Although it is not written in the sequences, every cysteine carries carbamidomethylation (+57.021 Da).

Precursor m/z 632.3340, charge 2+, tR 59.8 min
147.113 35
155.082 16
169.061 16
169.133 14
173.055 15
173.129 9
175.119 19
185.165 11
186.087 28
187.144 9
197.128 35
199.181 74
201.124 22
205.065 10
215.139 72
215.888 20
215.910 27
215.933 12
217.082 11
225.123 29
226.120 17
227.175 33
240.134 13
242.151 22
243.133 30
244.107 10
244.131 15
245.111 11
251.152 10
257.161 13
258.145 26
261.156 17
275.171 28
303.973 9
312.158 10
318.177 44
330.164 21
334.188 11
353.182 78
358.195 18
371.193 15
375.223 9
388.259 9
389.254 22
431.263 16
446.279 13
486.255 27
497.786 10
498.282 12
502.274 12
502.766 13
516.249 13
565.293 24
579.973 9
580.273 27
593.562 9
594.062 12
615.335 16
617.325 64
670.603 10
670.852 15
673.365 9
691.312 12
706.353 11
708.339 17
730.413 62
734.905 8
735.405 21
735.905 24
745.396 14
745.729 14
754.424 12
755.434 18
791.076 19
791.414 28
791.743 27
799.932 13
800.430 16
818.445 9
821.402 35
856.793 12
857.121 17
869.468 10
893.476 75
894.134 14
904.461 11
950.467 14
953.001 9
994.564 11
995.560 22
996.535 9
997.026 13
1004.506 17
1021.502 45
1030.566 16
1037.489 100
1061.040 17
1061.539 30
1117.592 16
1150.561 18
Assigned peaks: {"147.113": "y1", "261.156": "y2", "580.273": "y5", "708.339": "y6", "950.467": "y8", "1037.489": "y9", "227.175": "b2", "244.131": "y2-NH3", "691.312": "y6-NH3", "199.181": "a2"}
Match: ILSELQGDFNK
Match confidence: almost certain
Runners-up: nothing close
Chemical formula: C56H90N14O19
Error: +2.2 ppm
Share of listed intensity explained: 16%
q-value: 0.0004
Source protein: Inhibitor of nuclear factor kappa-B kinase-interacting protein (IKBIP, A2VE53)
Position in protein: 244-254
Observed mass: 1262.653 Da
Order taken from the database: E4-L5, G7-F9
Probable co-eluting peptide: ELQYIDAIGNK, 2+, precursor 632.33. Ions: b2 243.133, y3 318.177, b3 371.193, y4 431.263, y6 617.325, y7 730.413, y8 893.476

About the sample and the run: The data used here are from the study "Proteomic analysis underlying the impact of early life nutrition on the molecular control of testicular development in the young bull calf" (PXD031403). The material is from Bos taurus. Recorded for this sample: material: testes parenchyma. Protease: trypsin. Acquisition: HCD on Q Exactive.